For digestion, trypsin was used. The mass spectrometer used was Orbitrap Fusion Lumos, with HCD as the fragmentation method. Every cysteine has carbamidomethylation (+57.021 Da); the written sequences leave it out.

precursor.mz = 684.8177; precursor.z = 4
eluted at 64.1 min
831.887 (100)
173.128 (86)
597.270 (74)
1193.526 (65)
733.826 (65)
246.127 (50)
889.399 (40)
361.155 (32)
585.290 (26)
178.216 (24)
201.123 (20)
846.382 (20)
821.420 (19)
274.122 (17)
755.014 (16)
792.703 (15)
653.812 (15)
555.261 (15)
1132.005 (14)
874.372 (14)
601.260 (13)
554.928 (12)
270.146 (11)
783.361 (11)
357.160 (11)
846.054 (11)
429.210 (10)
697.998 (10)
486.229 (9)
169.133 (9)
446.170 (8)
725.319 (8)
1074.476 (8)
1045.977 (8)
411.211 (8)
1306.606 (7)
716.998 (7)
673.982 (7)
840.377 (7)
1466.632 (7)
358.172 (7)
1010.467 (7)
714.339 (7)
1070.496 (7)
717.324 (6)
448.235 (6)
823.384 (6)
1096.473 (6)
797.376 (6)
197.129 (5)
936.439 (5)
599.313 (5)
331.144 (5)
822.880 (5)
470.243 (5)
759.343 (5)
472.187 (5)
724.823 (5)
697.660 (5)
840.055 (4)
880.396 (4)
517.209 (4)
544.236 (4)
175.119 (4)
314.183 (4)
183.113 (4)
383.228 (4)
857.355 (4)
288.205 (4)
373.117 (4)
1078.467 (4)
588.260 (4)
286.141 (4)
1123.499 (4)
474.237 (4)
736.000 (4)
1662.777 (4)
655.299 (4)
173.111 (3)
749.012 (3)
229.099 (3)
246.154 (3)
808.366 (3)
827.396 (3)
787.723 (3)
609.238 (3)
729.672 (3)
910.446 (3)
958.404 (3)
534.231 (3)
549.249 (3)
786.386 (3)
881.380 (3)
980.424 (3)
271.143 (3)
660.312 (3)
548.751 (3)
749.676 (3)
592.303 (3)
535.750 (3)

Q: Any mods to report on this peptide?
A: Yes, the peptide bears a diglycine remnant of ubiquitin on K8.

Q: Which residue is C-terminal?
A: R, that is, arginine.

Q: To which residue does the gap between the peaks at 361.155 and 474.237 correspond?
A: Here the gap is 113.082, a match for leucine or isoleucine (L/I) with its residue mass of 113.084.

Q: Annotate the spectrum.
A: int PV-CO at 169.133, a2 at 173.128, y1 at 175.119, b2-H2O at 183.113, int PV at 197.129, b2 at 201.123, int IC-CO at 246.127, int IC at 274.122, int LGD at 286.141, y2 at 288.205, int AK[GG] at 314.183, int CLG at 331.144, int PVC at 357.160, int K[GG]D at 358.172, b3 at 361.155, int PCD at 373.117, y6++ at 411.211, int DAK[GG] at 429.210, int CLGD at 446.170, y3 at 448.235, int PVCL at 470.243, int DPVC at 472.187, b4 at 474.237, int GDAK[GG] at 486.229, int DAK[GG]D at 544.236, y8++ at 548.751, y8++ isotope at 549.249, y13+++ at 554.928, y13+++ isotope at 555.261, y4 at 585.290, y9-H2O++ at 588.260, y9++ at 597.270, y10++ at 653.812, y15+++ at 673.982, y16+++ at 697.660, y16+++ isotope at 697.998, b7 at 717.324, y11-H2O++ at 724.823, y11-NH3++ at 725.319, y11++ at 733.826, y17+++ at 736.000, y18+++ at 755.014, y12++ at 783.361, y19+++ at 792.703, y6 at 821.420, y13-H2O++ at 822.880, y13-NH3++ at 823.384, y13++ at 831.887, y20+++ at 846.054, y20+++ isotope at 846.382, y14-H2O++ at 880.396, y14++ at 889.399, y7 at 936.439, b16++ at 958.404, y15++ at 1010.467, y16++ at 1045.977, b9 at 1074.476, y8-H2O at 1078.467, y8 at 1096.473, y18-NH3++ at 1123.499, y18++ at 1132.005, y9 at 1193.526, y10 at 1306.606, y11 at 1466.632, y13 at 1662.777

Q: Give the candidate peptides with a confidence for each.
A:
- SICLGDAK[GG]DPVCLPCDHVHCLR (confident, 99%)

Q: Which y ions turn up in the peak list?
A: y1, y2, y3, y4, y6, y7, y8, y9, y10, y11, y12, y13, y14, y15, y16, y17, y18, y19 and y20.

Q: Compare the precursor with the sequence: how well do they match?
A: The deviation from the calculated m/z of 684.8173 is +0.6 ppm.

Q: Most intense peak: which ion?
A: mz=831.887; ion=y13++; description=the last 13 residues (PVCLPCDHVHCLR), charge 2+